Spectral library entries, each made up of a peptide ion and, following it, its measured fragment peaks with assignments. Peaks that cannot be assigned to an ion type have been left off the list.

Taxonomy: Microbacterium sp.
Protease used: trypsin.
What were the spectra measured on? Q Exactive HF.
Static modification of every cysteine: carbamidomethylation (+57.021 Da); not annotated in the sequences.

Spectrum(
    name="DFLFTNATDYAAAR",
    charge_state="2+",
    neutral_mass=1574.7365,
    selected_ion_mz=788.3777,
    ms2={120.081: (47, "immonium F"), 175.119: (25, "y1"), 221.126: (6, "int. FT-CO"), 235.108: (85, "a2"), 249.124: (6, "int. FT"), 263.102: (100, "b2"), 376.186: (40, "b3"), 551.288: (35, "y5"), 666.308: (9, "y6"), 767.368: (33, "y7"), 838.410: (25, "y8"), 952.451: (33, "y9"), 1053.492: (68, "y10"), 1200.559: (54, "y11")}
)
ID confidence: confident

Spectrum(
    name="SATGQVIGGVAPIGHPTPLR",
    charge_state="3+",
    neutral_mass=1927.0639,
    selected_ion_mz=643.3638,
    ms2={159.076: (42, "b2"), 171.113: (7, "int. IG"), 173.093: (5, "int. AT"), 175.119: (35, "y1"), 186.088: (27, "int. GQ"), 214.119: (40, "int. GGV"), 228.134: (14, "int. QV"), 260.124: (17, "b3"), 269.124: (5, "int. TGQ-H2O"), 285.157: (31, "int. GQV"), 287.134: (42, "int. TGQ"), 299.138: (15, "b4-H2O"), 327.204: (6, "int. VIGG"), 385.257: (6, "y3"), 386.205: (8, "int. TGQV"), 405.223: (5, "int. PIGH"), 427.196: (7, "b5-H2O"), 445.204: (5, "b5"), 526.263: (8, "b6-H2O"), 544.277: (6, "b6"), 583.358: (63, "y5"), 720.411: (7, "y6"), 777.436: (27, "y7"), 987.573: (100, "y9"), 1058.612: (22, "y10"), 1271.722: (23, "y13")}
)
ID confidence: confident

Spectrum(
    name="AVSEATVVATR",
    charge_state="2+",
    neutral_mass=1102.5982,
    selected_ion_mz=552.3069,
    ms2={143.118: (100, "a2"), 171.113: (31, "b2"), 175.120: (7, "y1"), 189.088: (8, "int. SE-CO"), 217.083: (24, "int. SE"), 288.120: (7, "int. SEA"), 347.205: (7, "y3"), 446.274: (16, "y4"), 545.345: (9, "y5"), 646.388: (25, "y6"), 717.423: (32, "y7"), 846.466: (9, "y8"), 933.499: (58, "y9")}
)
ID confidence: confident